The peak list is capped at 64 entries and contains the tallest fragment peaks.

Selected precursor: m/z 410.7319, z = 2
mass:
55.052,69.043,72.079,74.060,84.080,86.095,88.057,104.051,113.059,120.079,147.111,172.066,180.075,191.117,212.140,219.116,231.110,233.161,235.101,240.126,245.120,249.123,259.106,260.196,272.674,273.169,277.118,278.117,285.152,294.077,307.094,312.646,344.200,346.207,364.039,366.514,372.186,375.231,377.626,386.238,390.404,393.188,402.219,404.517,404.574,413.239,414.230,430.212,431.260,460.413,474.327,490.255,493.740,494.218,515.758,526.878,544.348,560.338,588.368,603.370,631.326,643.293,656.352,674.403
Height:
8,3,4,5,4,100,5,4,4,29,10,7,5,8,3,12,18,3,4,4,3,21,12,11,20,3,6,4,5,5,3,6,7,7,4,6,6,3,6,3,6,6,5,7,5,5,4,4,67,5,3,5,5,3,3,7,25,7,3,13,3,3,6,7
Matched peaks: y1 = 147.111, y2 = 260.196, y4 = 431.260, y5 = 544.348, y5^2+ = 272.674, y6^2+ = 346.207, b2 = 277.118, y4-NH3 = 414.230, b2-H2O = 259.106, b3-H2O = 372.186, b6-H2O = 656.352, a2 = 249.123, precursor-NH3^2+ = 402.219, Imm-K-NH3 = 84.080, Imm-L/I = 86.095, Imm-F = 120.079
Best match: EFLGNLK
Est. probability: 0.95
Lower-ranked matches: none
Formula: C38H61N9O11
Precursor error: +0.2 ppm
Bond coverage: 5 of 6
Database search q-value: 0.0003

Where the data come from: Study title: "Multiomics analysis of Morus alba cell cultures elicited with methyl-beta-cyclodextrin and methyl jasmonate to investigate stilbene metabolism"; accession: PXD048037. Taxonomy: Morus alba. Proteolytic enzyme: trypsin. The measurements used 6550 iFunnel Q-TOF LC/MS as the mass spectrometer and CID for fragmentation.